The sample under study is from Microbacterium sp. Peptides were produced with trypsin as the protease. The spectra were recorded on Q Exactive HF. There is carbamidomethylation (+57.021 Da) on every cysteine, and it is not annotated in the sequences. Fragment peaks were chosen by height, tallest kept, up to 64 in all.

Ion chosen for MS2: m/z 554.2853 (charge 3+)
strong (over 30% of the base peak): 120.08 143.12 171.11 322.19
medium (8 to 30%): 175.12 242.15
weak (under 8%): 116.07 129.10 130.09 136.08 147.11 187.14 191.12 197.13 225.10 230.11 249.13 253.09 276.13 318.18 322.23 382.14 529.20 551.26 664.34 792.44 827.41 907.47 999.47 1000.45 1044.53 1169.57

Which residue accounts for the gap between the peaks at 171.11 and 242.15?
Measured gap 71.04 versus residue mass 71.04: a match to alanine (A).

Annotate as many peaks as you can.
  175.12 y1
  322.19 y2
  551.26 y4
  276.13 y4^2
  664.34 y5
  792.44 y6
  907.47 y7
  1044.53 y8
  171.11 b2
  242.15 b3
  143.12 a2
  225.10 int HD-CO
  253.09 int HD
  318.18 int AVF
  382.14 int EHD
  529.20 int FEHD
  120.08 immonium F

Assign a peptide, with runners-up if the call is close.
AVAVFEHDKINDFR (99%)

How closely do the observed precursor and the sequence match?
The calculated m/z equals 554.2862; accordingly, the error equals -1.7 ppm.

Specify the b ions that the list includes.
b2 and b3.

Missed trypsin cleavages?
After K9; 1 in total.